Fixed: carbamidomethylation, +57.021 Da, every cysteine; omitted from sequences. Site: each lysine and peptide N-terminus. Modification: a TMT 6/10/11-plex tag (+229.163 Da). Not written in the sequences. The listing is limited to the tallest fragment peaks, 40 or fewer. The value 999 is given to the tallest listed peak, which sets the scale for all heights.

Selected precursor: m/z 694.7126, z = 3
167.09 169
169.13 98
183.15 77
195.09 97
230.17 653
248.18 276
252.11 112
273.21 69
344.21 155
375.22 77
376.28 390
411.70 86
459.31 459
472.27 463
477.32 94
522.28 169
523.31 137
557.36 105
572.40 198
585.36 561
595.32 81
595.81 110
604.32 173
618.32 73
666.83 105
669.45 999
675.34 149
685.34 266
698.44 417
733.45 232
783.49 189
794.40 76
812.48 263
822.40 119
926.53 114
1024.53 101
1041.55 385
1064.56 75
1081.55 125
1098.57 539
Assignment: NQLLNNDGHNPLM[Oxidation]K
Match confidence: very strong, 99%
Modified residues: oxidation on M13; Calculated mass: 2081.1094 Da; Share of listed intensity explained: 80%; Protein: Dedicator of cytokinesis protein 11 (Dock11, A2AF47); Protein positions: 1421-1434
What each peak is: internal GH-CO = 167.09 | internal GH = 195.09 | tag ion = 230.17 | internal HN = 252.11 | b1 = 344.21 | y1 = 376.28 | y2-CH4SO = 459.31 | b2 = 472.27 | y2 = 523.31 | a3 = 557.36 | y3-CH4SO = 572.40 | b3 = 585.36 | b9++ = 618.32 | b10-NH3++ = 666.83 | y4-CH4SO = 669.45 | b10++ = 675.34 | b4 = 698.44 | y4 = 733.45 | y5-CH4SO = 783.49 | b5 = 812.48 | b6 = 926.53 | b7-NH3 = 1024.53 | b7 = 1041.55 | b8-NH3 = 1081.55 | b8 = 1098.57

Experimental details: Sample from Mus musculus. Experimental condition: material: spinal cord, Triton X-100 insoluble fraction; extract: 0.5% Triton X-100 insoluble fraction. Cleaved with trypsin. Instrument for these spectra: Orbitrap Fusion Lumos.